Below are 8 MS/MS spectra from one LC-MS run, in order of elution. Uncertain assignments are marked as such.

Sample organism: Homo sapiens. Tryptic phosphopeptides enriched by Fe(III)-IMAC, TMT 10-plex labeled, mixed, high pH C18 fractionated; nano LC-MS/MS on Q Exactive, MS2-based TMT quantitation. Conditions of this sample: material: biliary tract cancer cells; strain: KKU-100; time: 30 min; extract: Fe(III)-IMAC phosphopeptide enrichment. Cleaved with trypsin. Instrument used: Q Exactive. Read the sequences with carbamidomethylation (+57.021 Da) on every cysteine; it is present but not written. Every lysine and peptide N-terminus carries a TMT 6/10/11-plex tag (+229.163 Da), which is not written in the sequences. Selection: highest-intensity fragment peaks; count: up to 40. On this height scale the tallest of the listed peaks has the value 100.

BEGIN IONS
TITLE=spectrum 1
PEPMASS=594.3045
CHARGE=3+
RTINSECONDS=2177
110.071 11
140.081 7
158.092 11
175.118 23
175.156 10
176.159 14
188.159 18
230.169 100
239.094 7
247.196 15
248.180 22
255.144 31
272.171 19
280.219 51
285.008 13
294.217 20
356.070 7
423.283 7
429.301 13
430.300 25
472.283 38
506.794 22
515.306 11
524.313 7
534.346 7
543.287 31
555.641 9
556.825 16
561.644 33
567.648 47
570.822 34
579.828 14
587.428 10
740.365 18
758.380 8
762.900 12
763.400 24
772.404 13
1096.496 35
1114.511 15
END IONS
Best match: KPSGDS[Phospho]QPSSPR (fairly high)
Monoisotopic mass: 1779.8922 Da; Explained intensity: 51%
Peak identities: y(1) at 175.118; y(2) at 272.171; y(5) at 543.287; b(1) at 587.428; b(1)++ at 294.217; b(5)++ at 472.283; y(1)-NH3 at 158.092; y(2)-NH3 at 255.144; y(7)-H3PO4 at 740.365; y(11)-H3PO4 at 1096.496; b(6)-H3PO4++ at 506.794; b(7)-H3PO4++ at 570.822; p-H3PO4+++ at 561.644; intact tag at 230.169

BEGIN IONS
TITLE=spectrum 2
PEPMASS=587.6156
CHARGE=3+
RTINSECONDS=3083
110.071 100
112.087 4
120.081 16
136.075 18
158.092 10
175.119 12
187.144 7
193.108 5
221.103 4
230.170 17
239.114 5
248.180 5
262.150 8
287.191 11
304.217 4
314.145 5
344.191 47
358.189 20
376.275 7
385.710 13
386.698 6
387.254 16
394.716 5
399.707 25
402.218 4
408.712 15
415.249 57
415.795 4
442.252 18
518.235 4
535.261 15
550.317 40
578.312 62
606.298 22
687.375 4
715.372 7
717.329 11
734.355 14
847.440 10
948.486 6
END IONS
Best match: GQYHTLQAGFS[Phospho]SR (fairly high); alternatively GQYHTLQAGFSS[Phospho]R (very low)
The fragments leave the site open.
Monoisotopic mass: 1759.8246 Da; Explained intensity: 78%; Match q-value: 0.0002
Peak identities for the leading candidate: y(1) at 175.119; y(2) at 262.150; b(1) at 287.191; b(2) at 415.249; b(3) at 578.312; b(4) at 715.372; b(4)++ at 358.189; b(5)++ at 408.712; y(1)-NH3 at 158.092; y(5)-H3PO4 at 535.261; y(6)-H3PO4 at 606.298; y(7)-H3PO4 at 734.355; y(8)-H3PO4 at 847.440; y(9)-H3PO4 at 948.486; b(5)-H2O++ at 399.707; a(2) at 387.254; a(3) at 550.317; a(4) at 687.375; internal-HT-H2O at 221.103; internal-HT at 239.114; H immonium at 110.071; R-NH3 immonium at 112.087; F immonium at 120.081; Y immonium at 136.075; intact tag at 230.170

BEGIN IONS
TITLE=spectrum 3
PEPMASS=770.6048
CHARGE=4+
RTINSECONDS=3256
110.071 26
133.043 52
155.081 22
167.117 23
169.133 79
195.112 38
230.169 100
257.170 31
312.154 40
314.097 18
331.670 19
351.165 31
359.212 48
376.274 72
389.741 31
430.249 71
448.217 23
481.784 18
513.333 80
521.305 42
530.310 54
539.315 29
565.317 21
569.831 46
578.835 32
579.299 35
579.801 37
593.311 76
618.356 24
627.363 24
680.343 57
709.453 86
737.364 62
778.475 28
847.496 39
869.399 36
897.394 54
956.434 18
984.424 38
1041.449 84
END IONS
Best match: EAYSGCSGPVDSECPPPPSS[Phospho]PVHK (high)
Monoisotopic mass: 3078.3870 Da; Explained intensity: 80%
Peak identities: y(1) at 376.274; y(2) at 513.333; y(2)++ at 257.170; y(4) at 709.453; y(8)++ at 579.299; b(1) at 359.212; b(2) at 430.249; b(3) at 593.311; b(4) at 680.343; b(5) at 737.364; b(6) at 897.394; b(7) at 984.424; b(8) at 1041.449; y(5)-H3PO4 at 778.475; y(5)-H3PO4++ at 389.741; y(7)-H3PO4++ at 481.784; y(8)-H3PO4++ at 530.310; y(9)-H3PO4++ at 578.835; y(10)-H3PO4++ at 627.363; a(3) at 565.317; a(6) at 869.399; a(7) at 956.434; internal-GP at 155.081; internal-PP-CO at 167.117; internal-PP at 195.112; internal-PVD at 312.154; H immonium at 110.071; C(cam) immonium at 133.043; intact tag at 230.169; y(8)++ isotope at 579.801

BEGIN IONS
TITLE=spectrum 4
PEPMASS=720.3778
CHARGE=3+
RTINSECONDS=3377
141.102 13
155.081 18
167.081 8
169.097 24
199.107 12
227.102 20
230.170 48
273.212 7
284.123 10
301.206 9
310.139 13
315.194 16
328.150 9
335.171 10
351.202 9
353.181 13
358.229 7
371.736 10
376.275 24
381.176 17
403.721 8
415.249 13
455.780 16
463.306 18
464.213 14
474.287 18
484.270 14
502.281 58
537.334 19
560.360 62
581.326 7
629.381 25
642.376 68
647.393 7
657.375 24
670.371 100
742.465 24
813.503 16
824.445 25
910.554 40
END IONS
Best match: AGGSPAPGPETPAIS[Phospho]PSK (high)
Monoisotopic mass: 2158.1077 Da; Explained intensity: 89%; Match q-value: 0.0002
Peak identities: y(1) at 376.275; y(2) at 463.306; y(3) at 560.360; b(1) at 301.206; b(2) at 358.229; b(3) at 415.249; b(4) at 502.281; b(6) at 670.371; b(8) at 824.445; y(4)-H3PO4 at 629.381; y(4)-H3PO4++ at 315.194; y(5)-H3PO4 at 742.465; y(5)-H3PO4++ at 371.736; y(6)-H3PO4 at 813.503; y(7)-H3PO4 at 910.554; y(7)-H3PO4++ at 455.780; b(4)-H2O at 484.270; b(5)-H2O at 581.326; a(1) at 273.212; a(4) at 474.287; a(6) at 642.376; internal-PA-CO at 141.102; internal-PG at 155.081; internal-PA at 169.097; internal-TP at 199.107; internal-PE at 227.102; internal-GPE at 284.123; internal-PET-H2O at 310.139; internal-PET at 328.150; internal-SPAP at 353.181; internal-PGPE at 381.176; intact tag at 230.170

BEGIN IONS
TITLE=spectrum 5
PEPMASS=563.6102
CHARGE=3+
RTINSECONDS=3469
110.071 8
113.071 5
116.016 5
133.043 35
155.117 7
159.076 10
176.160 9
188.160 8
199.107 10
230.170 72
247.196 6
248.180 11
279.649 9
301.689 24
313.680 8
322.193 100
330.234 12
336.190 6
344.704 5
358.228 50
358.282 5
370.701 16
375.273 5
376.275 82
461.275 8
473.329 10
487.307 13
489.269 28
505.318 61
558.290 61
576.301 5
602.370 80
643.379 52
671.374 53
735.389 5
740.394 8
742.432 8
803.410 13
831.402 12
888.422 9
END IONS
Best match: QMS[Phospho]LCGTPEK (high)
Monoisotopic mass: 1687.8080 Da; Explained intensity: 67%
Peak identities: y(1) at 376.275; y(2) at 505.318; y(3) at 602.370; y(3)++ at 301.689; b(1) at 358.228; b(2) at 489.269; y(2)-H2O at 487.307; y(5)-H2O at 742.432; b(3)-H3PO4 at 558.290; b(4)-H3PO4 at 671.374; b(5)-H3PO4 at 831.402; b(6)-H3PO4 at 888.422; a(1) at 330.234; a(2) at 461.275; internal-GT at 159.076; internal-TP at 199.107; C(cam) immonium at 133.043; intact tag at 230.170

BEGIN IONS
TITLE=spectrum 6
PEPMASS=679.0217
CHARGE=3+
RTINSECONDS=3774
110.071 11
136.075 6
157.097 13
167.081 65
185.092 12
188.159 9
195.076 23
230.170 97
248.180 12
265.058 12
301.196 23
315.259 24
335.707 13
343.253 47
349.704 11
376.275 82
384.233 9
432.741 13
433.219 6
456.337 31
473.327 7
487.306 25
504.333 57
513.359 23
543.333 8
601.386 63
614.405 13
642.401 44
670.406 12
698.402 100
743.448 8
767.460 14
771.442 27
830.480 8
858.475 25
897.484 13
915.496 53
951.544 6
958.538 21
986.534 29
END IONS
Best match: ILGEESGAPSPS[Phospho]PQK (high)
Monoisotopic mass: 2034.0440 Da; Explained intensity: 81%; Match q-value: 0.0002
Peak identities: y(1) at 376.275; y(2) at 504.333; y(3) at 601.386; y(3)++ at 301.196; y(5)++ at 433.219; b(1) at 343.253; b(2) at 456.337; b(3) at 513.359; b(4) at 642.401; b(5) at 771.442; b(6) at 858.475; b(7) at 915.496; b(8) at 986.534; y(2)-NH3 at 487.306; y(4)-H3PO4 at 670.406; y(4)-H3PO4++ at 335.707; y(5)-H3PO4 at 767.460; y(5)-H3PO4++ at 384.233; y(7)-H3PO4 at 951.544; b(7)-H2O at 897.484; a(1) at 315.259; a(4) at 614.405; a(5) at 743.448; a(6) at 830.480; a(8) at 958.538; internal-PS-CO at 157.097; internal-PS-H2O at 167.081; internal-PS at 185.092; internal-PS[Phospho] at 265.058; intact tag at 230.170

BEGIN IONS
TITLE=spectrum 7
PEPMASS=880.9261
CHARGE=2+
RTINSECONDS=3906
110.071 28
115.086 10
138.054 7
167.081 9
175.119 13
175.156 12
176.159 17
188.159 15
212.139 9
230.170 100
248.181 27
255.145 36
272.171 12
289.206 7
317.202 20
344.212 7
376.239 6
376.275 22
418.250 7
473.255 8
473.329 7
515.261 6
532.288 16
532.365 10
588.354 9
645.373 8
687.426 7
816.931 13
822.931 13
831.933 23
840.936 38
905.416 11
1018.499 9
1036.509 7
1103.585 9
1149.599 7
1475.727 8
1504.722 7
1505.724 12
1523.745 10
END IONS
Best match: SSS[Phospho]SSSGGGLLPYPR (low); alternatively SS[Phospho]SSSSGGGLLPYPR (very low); alternatively SSSS[Phospho]SSGGGLLPYPR (very low)
The fragments leave the site open.
Peak identities for the leading candidate: y(1) at 175.119; y(2) at 272.171; y(4) at 532.288; y(5) at 645.373; y(11) at 1103.585; b(1) at 317.202; y(2)-NH3 at 255.145; y(4)-NH3 at 515.261; b(3)-H3PO4 at 473.255; b(9)-H3PO4 at 905.416; b(10)-H3PO4 at 1018.499; a(1) at 289.206; a(2) at 376.239; p-H3PO4++ at 831.933; intact tag at 230.170

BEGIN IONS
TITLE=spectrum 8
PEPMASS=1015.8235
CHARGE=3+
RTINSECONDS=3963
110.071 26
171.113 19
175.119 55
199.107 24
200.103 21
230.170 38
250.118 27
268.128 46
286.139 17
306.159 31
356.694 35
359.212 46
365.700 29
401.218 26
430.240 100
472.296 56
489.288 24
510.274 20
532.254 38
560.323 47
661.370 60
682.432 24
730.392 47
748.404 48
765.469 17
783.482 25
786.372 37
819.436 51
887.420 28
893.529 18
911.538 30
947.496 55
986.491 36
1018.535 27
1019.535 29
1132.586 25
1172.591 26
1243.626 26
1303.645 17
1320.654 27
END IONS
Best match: GTTATSAQANSTPTSVASVVTSAES[Phospho]PASR (fairly high); alternatively GTTATSAQANSTPTSVASVVTS[Phospho]AESPASR (very low)
The fragments leave the site open.
Monoisotopic mass: 3044.4502 Da; Explained intensity: 66%
Peak identities for the leading candidate: y(1) at 175.119; y(4) at 430.240; b(3) at 489.288; b(4) at 560.323; b(5) at 661.370; b(6) at 748.404; b(7) at 819.436; b(8) at 947.496; b(9) at 1018.535; b(10) at 1132.586; b(12) at 1320.654; y(8)-H3PO4 at 786.372; y(9)-H3PO4 at 887.420; y(10)-H3PO4 at 986.491; y(12)-H3PO4 at 1172.591; y(13)-H3PO4 at 1243.626; b(6)-H2O at 730.392; internal-VA at 171.113; internal-TP at 199.107; internal-AQ at 200.103; internal-STP-H2O at 268.128; internal-STP at 286.139; intact tag at 230.170; b(9) isotope at 1019.535